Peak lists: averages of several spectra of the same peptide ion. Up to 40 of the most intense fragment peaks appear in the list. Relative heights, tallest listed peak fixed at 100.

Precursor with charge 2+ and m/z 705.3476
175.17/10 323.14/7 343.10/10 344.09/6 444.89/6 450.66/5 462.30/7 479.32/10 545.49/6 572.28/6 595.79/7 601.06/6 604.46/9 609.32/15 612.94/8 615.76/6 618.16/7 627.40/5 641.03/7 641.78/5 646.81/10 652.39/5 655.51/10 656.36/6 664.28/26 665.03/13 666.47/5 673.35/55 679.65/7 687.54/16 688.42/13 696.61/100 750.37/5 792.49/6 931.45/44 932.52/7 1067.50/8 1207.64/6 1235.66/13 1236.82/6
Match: ANHRPSELSGGER
Conf.: 90%
Other candidates: none close
Mods: none
Molecular formula: C56H92N22O21
Theoretical neutral mass: 1408.6807 Da
Ions assigned: 175.17: y1+; 931.45: y9+; 612.94: y11++; 323.14: b3+; 479.32: b4+; 792.49: b7+; 1235.66: b12+; 343.10: y3-H2O+; 462.30: b4-NH3+; 609.32: b12-H2O++; 696.61: precursor-H2O++; 932.52: y9+ isotope; 1236.82: b12+ isotope

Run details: Organism of origin: Escherichia coli. Fragmentation was done with HCD. The fragment scans are low resolution (about ±0.5 m/z).